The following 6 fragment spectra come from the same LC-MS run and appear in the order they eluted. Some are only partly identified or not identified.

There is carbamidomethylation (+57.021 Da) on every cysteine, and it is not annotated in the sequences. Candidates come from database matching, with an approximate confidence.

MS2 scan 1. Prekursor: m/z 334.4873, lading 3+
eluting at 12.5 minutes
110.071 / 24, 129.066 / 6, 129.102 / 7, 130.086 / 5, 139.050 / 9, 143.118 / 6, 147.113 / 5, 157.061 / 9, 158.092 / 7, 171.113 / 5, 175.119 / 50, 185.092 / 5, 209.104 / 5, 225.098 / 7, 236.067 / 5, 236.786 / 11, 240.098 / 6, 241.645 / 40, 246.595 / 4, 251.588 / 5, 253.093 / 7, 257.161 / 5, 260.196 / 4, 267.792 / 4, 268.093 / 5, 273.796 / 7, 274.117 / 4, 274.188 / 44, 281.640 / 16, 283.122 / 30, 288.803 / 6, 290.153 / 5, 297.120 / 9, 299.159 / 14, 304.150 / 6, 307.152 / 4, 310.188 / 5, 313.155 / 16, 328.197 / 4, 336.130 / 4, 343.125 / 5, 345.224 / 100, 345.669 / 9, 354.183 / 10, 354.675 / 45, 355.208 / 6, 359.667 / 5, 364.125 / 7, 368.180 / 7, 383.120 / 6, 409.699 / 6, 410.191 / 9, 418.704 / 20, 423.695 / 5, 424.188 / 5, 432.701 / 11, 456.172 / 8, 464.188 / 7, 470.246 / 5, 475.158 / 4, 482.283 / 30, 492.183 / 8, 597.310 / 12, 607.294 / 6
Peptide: M(ox)EQDHAVR - 0.99
PTMs: oxidation on M1 | Calculated monoisotopic mass: 1000.4396 Da | Share of listed intensity explained: 61%
Fragment matches:
110.071 / 24 imm H, 129.066 / 6 unknown, 129.102 / 7 unknown, 130.086 / 5 unknown, 139.050 / 9 unknown, 143.118 / 6 int AV-CO, 147.113 / 5 unknown, 157.061 / 9 unknown, 158.092 / 7 y(1)-NH3, 171.113 / 5 int AV, 175.119 / 50 y(1), 185.092 / 5 unknown, 209.104 / 5 int HA, 225.098 / 7 int DH-CO, 236.067 / 5 unknown, 236.786 / 11 unknown, 240.098 / 6 unknown, 241.645 / 40 y(4)^2+, 246.595 / 4 unknown, 251.588 / 5 unknown, 253.093 / 7 int DH, 257.161 / 5 y(2)-NH3, 260.196 / 4 unknown, 267.792 / 4 unknown, 268.093 / 5 unknown, 273.796 / 7 unknown, 274.117 / 4 unknown, 274.188 / 44 y(2), 281.640 / 16 unknown, 283.122 / 30 unknown, 288.803 / 6 unknown, 290.153 / 5 y(5)-H2O^2+, 297.120 / 9 unknown, 299.159 / 14 y(5)^2+, 304.150 / 6 unknown, 307.152 / 4 unknown, 310.188 / 5 unknown, 313.155 / 16 precursor-CH4SO^3+, 328.197 / 4 y(3)-NH3, 336.130 / 4 unknown, 343.125 / 5 unknown, 345.224 / 100 y(3), 345.669 / 9 unknown, 354.183 / 10 y(6)-H2O^2+, 354.675 / 45 y(6)-NH3^2+, 355.208 / 6 unknown, 359.667 / 5 unknown, 364.125 / 7 unknown, 368.180 / 7 unknown, 383.120 / 6 unknown, 409.699 / 6 unknown, 410.191 / 9 unknown, 418.704 / 20 y(7)-H2O^2+, 423.695 / 5 unknown, 424.188 / 5 unknown, 432.701 / 11 unknown, 456.172 / 8 b(4)-CH4SO, 464.188 / 7 unknown, 470.246 / 5 unknown, 475.158 / 4 unknown, 482.283 / 30 y(4), 492.183 / 8 unknown, 597.310 / 12 y(5), 607.294 / 6 unknown

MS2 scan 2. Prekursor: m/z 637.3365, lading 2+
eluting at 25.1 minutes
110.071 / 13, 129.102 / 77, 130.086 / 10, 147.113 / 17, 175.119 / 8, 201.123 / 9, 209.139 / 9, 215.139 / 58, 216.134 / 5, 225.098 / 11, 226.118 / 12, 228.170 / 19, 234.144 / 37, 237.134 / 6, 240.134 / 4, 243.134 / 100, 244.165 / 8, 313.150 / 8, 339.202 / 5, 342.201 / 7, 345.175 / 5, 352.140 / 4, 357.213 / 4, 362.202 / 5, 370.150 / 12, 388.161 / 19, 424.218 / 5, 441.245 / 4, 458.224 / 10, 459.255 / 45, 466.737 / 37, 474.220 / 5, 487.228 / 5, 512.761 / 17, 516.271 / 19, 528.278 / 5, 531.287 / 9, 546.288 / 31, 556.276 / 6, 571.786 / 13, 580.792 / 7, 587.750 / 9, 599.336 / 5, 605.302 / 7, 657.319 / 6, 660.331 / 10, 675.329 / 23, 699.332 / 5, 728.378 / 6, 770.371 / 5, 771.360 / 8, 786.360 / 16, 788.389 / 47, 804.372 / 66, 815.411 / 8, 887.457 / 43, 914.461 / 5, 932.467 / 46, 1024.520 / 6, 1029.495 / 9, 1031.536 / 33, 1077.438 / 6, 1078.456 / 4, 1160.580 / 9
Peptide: IEVKEESPQSK - 0.99
PTMs: none | Calculated monoisotopic mass: 1272.6561 Da | Share of listed intensity explained: 72%
Fragment matches:
110.071 / 13 unknown, 129.102 / 77 y(1)-H2O, 130.086 / 10 y(1)-NH3, 147.113 / 17 y(1), 175.119 / 8 unknown, 201.123 / 9 unknown, 209.139 / 9 unknown, 215.139 / 58 a(2), 216.134 / 5 y(2)-H2O, 225.098 / 11 unknown, 226.118 / 12 int PQ, 228.170 / 19 int VK, 234.144 / 37 y(2), 237.134 / 6 unknown, 240.134 / 4 unknown, 243.134 / 100 b(2), 244.165 / 8 unknown, 313.150 / 8 int SPQ, 339.202 / 5 int EVK-H2O, 342.201 / 7 b(3), 345.175 / 5 y(3)-NH3, 352.140 / 4 unknown, 357.213 / 4 int EVK, 362.202 / 5 y(3), 370.150 / 12 unknown, 388.161 / 19 unknown, 424.218 / 5 unknown, 441.245 / 4 y(4)-H2O, 458.224 / 10 y(8)-NH3^2+, 459.255 / 45 y(4), 466.737 / 37 y(8)^2+, 474.220 / 5 int KEES, 487.228 / 5 unknown, 512.761 / 17 unknown, 516.271 / 19 y(9)^2+, 528.278 / 5 y(5)-H2O, 531.287 / 9 unknown, 546.288 / 31 y(5), 556.276 / 6 unknown, 571.786 / 13 y(10)-H2O^2+, 580.792 / 7 y(10)^2+, 587.750 / 9 unknown, 599.336 / 5 b(5), 605.302 / 7 unknown, 657.319 / 6 y(6)-H2O, 660.331 / 10 unknown, 675.329 / 23 y(6), 699.332 / 5 unknown, 728.378 / 6 b(6), 770.371 / 5 unknown, 771.360 / 8 unknown, 786.360 / 16 y(7)-H2O, 788.389 / 47 unknown, 804.372 / 66 y(7), 815.411 / 8 b(7), 887.457 / 43 unknown, 914.461 / 5 y(8)-H2O, 932.467 / 46 y(8), 1024.520 / 6 unknown, 1029.495 / 9 unknown, 1031.536 / 33 y(9), 1077.438 / 6 unknown, 1078.456 / 4 unknown, 1160.580 / 9 y(10)

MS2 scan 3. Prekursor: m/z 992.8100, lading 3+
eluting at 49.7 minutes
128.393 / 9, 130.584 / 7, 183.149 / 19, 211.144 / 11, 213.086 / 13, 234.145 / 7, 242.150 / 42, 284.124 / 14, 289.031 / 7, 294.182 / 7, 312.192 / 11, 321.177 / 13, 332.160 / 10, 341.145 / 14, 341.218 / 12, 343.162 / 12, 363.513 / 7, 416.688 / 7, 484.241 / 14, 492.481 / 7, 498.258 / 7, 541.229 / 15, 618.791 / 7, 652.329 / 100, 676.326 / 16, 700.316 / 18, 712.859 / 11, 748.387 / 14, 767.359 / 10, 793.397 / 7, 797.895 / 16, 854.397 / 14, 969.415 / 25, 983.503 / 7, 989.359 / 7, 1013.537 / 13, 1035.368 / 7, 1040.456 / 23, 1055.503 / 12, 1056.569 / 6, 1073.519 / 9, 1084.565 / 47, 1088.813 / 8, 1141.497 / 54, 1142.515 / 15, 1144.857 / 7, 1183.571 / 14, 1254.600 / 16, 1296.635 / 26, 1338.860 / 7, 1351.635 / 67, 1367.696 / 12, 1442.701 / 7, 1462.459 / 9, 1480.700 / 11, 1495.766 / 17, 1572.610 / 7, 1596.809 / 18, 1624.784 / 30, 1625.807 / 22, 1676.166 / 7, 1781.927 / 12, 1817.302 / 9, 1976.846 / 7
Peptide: IQVSSEK(ac)EAAPDAGAEPITADSDPAYSSK - 0.90
PTMs: acetylation on K7 | Calculated monoisotopic mass: 2975.3884 Da | Share of listed intensity explained: 54%
Fragment matches:
128.393 / 9 unknown, 130.584 / 7 unknown, 183.149 / 19 int PI-CO, 211.144 / 11 int PI, 213.086 / 13 int PD, 234.145 / 7 y(2), 242.150 / 42 b(2), 284.124 / 14 int APD, 289.031 / 7 unknown, 294.182 / 7 int PIT-H2O, 312.192 / 11 int PIT, 321.177 / 13 y(3), 332.160 / 10 int PAY, 341.145 / 14 int PDAG, 341.218 / 12 b(3), 343.162 / 12 unknown, 363.513 / 7 unknown, 416.688 / 7 unknown, 484.241 / 14 y(4), 492.481 / 7 unknown, 498.258 / 7 b(5)-NH3, 541.229 / 15 int PDAGAE, 618.791 / 7 y(12)-H2O^2+, 652.329 / 100 y(6), 676.326 / 16 y(13)^2+, 700.316 / 18 unknown, 712.859 / 11 unknown, 748.387 / 14 unknown, 767.359 / 10 y(7), 793.397 / 7 unknown, 797.895 / 16 unknown, 854.397 / 14 y(8), 969.415 / 25 y(9), 983.503 / 7 unknown, 989.359 / 7 unknown, 1013.537 / 13 unknown, 1035.368 / 7 unknown, 1040.456 / 23 y(10), 1055.503 / 12 unknown, 1056.569 / 6 unknown, 1073.519 / 9 unknown, 1084.565 / 47 unknown, 1088.813 / 8 unknown, 1141.497 / 54 y(11), 1142.515 / 15 unknown, 1144.857 / 7 unknown, 1183.571 / 14 unknown, 1254.600 / 16 y(12), 1296.635 / 26 unknown, 1338.860 / 7 unknown, 1351.635 / 67 y(13), 1367.696 / 12 unknown, 1442.701 / 7 unknown, 1462.459 / 9 unknown, 1480.700 / 11 y(14), 1495.766 / 17 unknown, 1572.610 / 7 unknown, 1596.809 / 18 unknown, 1624.784 / 30 unknown, 1625.807 / 22 unknown, 1676.166 / 7 unknown, 1781.927 / 12 unknown, 1817.302 / 9 unknown, 1976.846 / 7 unknown

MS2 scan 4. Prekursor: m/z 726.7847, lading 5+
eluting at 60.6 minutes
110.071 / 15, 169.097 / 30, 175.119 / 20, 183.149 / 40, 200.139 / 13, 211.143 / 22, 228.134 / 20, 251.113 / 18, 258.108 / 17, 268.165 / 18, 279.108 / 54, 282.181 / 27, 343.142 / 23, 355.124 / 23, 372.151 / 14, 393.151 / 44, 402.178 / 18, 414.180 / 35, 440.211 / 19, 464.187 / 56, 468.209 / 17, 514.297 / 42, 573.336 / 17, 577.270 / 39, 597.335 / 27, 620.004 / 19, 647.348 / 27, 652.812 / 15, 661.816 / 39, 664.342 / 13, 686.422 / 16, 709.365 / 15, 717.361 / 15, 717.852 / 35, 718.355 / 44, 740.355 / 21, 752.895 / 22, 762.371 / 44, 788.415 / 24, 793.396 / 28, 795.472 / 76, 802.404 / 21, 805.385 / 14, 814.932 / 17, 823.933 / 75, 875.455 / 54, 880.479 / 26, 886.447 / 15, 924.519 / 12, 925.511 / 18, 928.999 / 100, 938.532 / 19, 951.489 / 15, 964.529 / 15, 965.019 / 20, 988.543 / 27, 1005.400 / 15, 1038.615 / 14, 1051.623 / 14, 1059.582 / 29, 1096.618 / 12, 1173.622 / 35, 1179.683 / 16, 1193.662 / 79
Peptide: QENIAGPCRPAQLPAVAPIAASSHPHSSVITSPLR - 0.90
PTMs: only the fixed ones | Calculated monoisotopic mass: 3628.8896 Da | Share of listed intensity explained: 47%
Fragment matches:
110.071 / 15 imm H, 169.097 / 30 int PA, 175.119 / 20 y(1), 183.149 / 40 int LP-CO, 200.139 / 13 unknown, 211.143 / 22 int LP, 228.134 / 20 y(4)-NH3^2+, 251.113 / 18 unknown, 258.108 / 17 b(2), 268.165 / 18 int PAV, 279.108 / 54 unknown, 282.181 / 27 int LPA, 343.142 / 23 unknown, 355.124 / 23 b(3)-NH3, 372.151 / 14 b(3), 393.151 / 44 unknown, 402.178 / 18 unknown, 414.180 / 35 unknown, 440.211 / 19 unknown, 464.187 / 56 unknown, 468.209 / 17 b(4)-NH3, 514.297 / 42 unknown, 573.336 / 17 y(5), 577.270 / 39 unknown, 597.335 / 27 y(11)^2+, 620.004 / 19 unknown, 647.348 / 27 unknown, 652.812 / 15 b(12)-H2O^2+, 661.816 / 39 b(12)^2+, 664.342 / 13 unknown, 686.422 / 16 y(6), 709.365 / 15 unknown, 717.361 / 15 unknown, 717.852 / 35 unknown, 718.355 / 44 b(13)^2+, 740.355 / 21 unknown, 752.895 / 22 y(14)^2+, 762.371 / 44 unknown, 788.415 / 24 y(15)^2+, 793.396 / 28 b(15)-H2O^2+, 795.472 / 76 unknown, 802.404 / 21 b(15)^2+, 805.385 / 14 unknown, 814.932 / 17 y(16)-H2O^2+, 823.933 / 75 y(16)^2+, 875.455 / 54 unknown, 880.479 / 26 y(17)^2+, 886.447 / 15 unknown, 924.519 / 12 unknown, 925.511 / 18 unknown, 928.999 / 100 y(18)^2+, 938.532 / 19 unknown, 951.489 / 15 unknown, 964.529 / 15 y(19)^2+, 965.019 / 20 unknown, 988.543 / 27 unknown, 1005.400 / 15 unknown, 1038.615 / 14 unknown, 1051.623 / 14 unknown, 1059.582 / 29 unknown, 1096.618 / 12 y(10), 1173.622 / 35 unknown, 1179.683 / 16 unknown, 1193.662 / 79 y(11)

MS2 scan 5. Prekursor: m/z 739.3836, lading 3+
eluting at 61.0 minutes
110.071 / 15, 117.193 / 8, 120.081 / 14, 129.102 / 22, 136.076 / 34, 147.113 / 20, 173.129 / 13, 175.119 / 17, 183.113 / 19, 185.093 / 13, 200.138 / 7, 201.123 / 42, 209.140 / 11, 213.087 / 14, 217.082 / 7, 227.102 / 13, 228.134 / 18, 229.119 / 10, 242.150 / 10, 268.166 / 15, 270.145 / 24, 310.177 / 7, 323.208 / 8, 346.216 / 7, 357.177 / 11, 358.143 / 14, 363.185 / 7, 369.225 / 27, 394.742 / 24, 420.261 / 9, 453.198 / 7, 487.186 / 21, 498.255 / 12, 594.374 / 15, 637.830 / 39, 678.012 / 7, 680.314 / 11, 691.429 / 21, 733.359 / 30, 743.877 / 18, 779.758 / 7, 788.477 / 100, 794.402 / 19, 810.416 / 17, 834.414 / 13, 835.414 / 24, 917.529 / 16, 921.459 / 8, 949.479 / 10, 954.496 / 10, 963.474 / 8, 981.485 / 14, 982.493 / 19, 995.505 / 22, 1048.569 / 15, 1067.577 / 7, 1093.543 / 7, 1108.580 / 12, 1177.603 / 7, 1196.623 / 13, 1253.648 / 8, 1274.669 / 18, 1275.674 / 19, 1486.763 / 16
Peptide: LSSLNLTPDPEMEPPPKPPR picked at isotope +1 - 0.60; else LSSLN(deam)LTPDPEMEPPPKPPR - 0.30
A deamidated peptide is hard to tell from a heavier isotope of the unmodified one.
Fragment matches (first sequence):
110.071 / 15 unknown, 117.193 / 8 unknown, 120.081 / 14 unknown, 129.102 / 22 unknown, 136.076 / 34 unknown, 147.113 / 20 unknown, 173.129 / 13 a(2), 175.119 / 17 y(1), 183.113 / 19 b(2)-H2O, 185.093 / 13 int PD-CO, 200.138 / 7 int LN-CO, 201.123 / 42 b(2), 209.140 / 11 unknown, 213.087 / 14 int PD, 217.082 / 7 unknown, 227.102 / 13 int PE, 228.134 / 18 int LN, 229.119 / 10 unknown, 242.150 / 10 unknown, 268.166 / 15 unknown, 270.145 / 24 b(3)-H2O, 310.177 / 7 unknown, 323.208 / 8 int PPK, 346.216 / 7 y(6)^2+, 357.177 / 11 unknown, 358.143 / 14 int PEM, 363.185 / 7 unknown, 369.225 / 27 y(3), 394.742 / 24 y(7)^2+, 420.261 / 9 int PPPK, 453.198 / 7 unknown, 487.186 / 21 int PEME, 498.255 / 12 b(5)-NH3, 594.374 / 15 y(5), 637.830 / 39 y(11)^2+, 678.012 / 7 unknown, 680.314 / 11 unknown, 691.429 / 21 y(6), 733.359 / 30 unknown, 743.877 / 18 y(13)^2+, 779.758 / 7 unknown, 788.477 / 100 y(7), 794.402 / 19 y(14)^2+, 810.416 / 17 unknown, 834.414 / 13 unknown, 835.414 / 24 unknown, 917.529 / 16 y(8), 921.459 / 8 unknown, 949.479 / 10 unknown, 954.496 / 10 unknown, 963.474 / 8 b(18)-H2O^2+, 981.485 / 14 unknown, 982.493 / 19 unknown, 995.505 / 22 unknown, 1048.569 / 15 y(9), 1067.577 / 7 unknown, 1093.543 / 7 unknown, 1108.580 / 12 unknown, 1177.603 / 7 y(10), 1196.623 / 13 unknown, 1253.648 / 8 unknown, 1274.669 / 18 y(11), 1275.674 / 19 y(11) isotope, 1486.763 / 16 y(13)

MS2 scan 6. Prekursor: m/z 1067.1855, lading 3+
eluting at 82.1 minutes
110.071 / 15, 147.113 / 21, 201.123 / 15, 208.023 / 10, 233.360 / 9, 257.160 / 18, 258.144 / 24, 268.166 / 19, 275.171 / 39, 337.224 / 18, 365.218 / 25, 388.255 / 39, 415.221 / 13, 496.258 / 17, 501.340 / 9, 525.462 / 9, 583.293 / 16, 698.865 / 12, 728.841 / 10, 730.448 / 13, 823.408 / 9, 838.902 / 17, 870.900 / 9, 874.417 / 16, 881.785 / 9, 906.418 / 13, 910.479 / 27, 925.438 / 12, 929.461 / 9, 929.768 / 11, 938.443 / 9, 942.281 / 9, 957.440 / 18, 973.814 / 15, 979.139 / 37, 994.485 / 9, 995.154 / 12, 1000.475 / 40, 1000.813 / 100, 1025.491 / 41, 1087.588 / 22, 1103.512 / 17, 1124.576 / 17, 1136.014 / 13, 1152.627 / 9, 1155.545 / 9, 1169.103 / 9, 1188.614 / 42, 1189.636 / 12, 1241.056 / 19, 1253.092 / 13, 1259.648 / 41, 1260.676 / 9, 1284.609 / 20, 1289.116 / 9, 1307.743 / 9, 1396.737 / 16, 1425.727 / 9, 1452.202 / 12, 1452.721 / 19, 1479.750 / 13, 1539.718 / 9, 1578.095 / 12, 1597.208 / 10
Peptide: LSPPGIMSVLDDVCATM(ox)HATGGGADQTLLQK - 0.65; else LSPPGIM(ox)SVLDDVCATMHATGGGADQTLLQK - 0.25
Localization is not certain.
Fragment matches (first sequence):
110.071 / 15 imm H, 147.113 / 21 y(1), 201.123 / 15 b(2), 208.023 / 10 unknown, 233.360 / 9 unknown, 257.160 / 18 y(2)-H2O, 258.144 / 24 y(2)-NH3, 268.166 / 19 int PGI, 275.171 / 39 y(2), 337.224 / 18 unknown, 365.218 / 25 int PPGI, 388.255 / 39 y(3), 415.221 / 13 int SVLD, 496.258 / 17 int PPGIM, 501.340 / 9 y(4), 525.462 / 9 unknown, 583.293 / 16 int PPGIMS, 698.865 / 12 y(14)^2+, 728.841 / 10 unknown, 730.448 / 13 y(6), 823.408 / 9 unknown, 838.902 / 17 unknown, 870.900 / 9 unknown, 874.417 / 16 unknown, 881.785 / 9 unknown, 906.418 / 13 unknown, 910.479 / 27 unknown, 925.438 / 12 unknown, 929.461 / 9 unknown, 929.768 / 11 unknown, 938.443 / 9 y(18)^2+, 942.281 / 9 unknown, 957.440 / 18 unknown, 973.814 / 15 unknown, 979.139 / 37 unknown, 994.485 / 9 unknown, 995.154 / 12 unknown, 1000.475 / 40 y(29)^3+, 1000.813 / 100 y(29)^3+ isotope, 1025.491 / 41 unknown, 1087.588 / 22 y(11), 1103.512 / 17 unknown, 1124.576 / 17 unknown, 1136.014 / 13 unknown, 1152.627 / 9 unknown, 1155.545 / 9 unknown, 1169.103 / 9 unknown, 1188.614 / 42 y(12), 1189.636 / 12 unknown, 1241.056 / 19 unknown, 1253.092 / 13 unknown, 1259.648 / 41 y(13), 1260.676 / 9 unknown, 1284.609 / 20 unknown, 1289.116 / 9 unknown, 1307.743 / 9 unknown, 1396.737 / 16 y(14), 1425.727 / 9 unknown, 1452.202 / 12 unknown, 1452.721 / 19 unknown, 1479.750 / 13 y(15)-CH4SO, 1539.718 / 9 unknown, 1578.095 / 12 unknown, 1597.208 / 10 unknown

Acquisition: Source species: Homo sapiens. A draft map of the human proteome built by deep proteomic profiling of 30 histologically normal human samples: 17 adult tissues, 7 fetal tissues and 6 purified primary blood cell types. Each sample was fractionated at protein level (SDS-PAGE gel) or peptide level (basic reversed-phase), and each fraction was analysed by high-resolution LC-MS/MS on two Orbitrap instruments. Sample details: clinical group: histologically normal; time: adult; material: CD8+ T cells; extract: SDS-PAGE gel protein fractionation; method: gel fractionation, LTQ Orbitrap Elite; fraction: 07. Proteolytic enzyme: trypsin. Fragmentation was done with HCD.